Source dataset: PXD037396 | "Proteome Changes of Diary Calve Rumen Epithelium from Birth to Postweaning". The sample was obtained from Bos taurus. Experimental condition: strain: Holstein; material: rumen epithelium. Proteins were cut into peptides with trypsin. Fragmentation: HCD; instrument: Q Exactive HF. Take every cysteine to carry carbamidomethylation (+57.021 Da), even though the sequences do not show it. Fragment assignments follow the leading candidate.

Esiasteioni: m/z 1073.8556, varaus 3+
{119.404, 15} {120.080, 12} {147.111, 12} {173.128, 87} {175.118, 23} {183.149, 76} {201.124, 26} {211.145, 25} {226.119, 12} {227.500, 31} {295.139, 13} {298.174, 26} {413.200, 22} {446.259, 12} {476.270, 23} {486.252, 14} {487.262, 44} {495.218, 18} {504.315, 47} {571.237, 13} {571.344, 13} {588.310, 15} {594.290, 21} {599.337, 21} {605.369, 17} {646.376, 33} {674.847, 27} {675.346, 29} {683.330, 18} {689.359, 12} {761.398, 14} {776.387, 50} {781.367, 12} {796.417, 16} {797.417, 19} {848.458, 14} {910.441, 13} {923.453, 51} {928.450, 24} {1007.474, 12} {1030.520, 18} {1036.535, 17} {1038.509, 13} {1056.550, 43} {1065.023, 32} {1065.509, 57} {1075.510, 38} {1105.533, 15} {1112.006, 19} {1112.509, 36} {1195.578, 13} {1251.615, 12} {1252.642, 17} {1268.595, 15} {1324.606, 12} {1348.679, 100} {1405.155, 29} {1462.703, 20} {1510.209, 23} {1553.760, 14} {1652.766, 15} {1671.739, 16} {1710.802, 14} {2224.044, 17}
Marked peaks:
y14 1348.68
a2 173.13
y9 923.45
y8 776.39
y5 487.26
y21(2+) iso1 1112.51
y14(2+) iso1 675.35
y14(2+) 674.85
b2 201.12
b3 298.17
y1 175.12
int PISD 413.20
y21(2+) 1112.01
y10 1036.54
y6 588.31
y17 1710.80
F immonium 120.08
y7 689.36
y13 1251.62
Sequence: TVPISDAAQLPHDYCTTPGGTLFSTTPGGTR as its M+1 isotope (0.55) or TVPISDAAQ(+0.98)LPHDYCTTPGGTLFSTTPGGTR (0.30)
Protein: Eukaryotic translation initiation factor 4E binding protein 2 (EIF4EBP2, A0ABI0P1J4)
Taxon: Bos taurus
Measured neutral mass: 3218.545 Da (M+1 peak)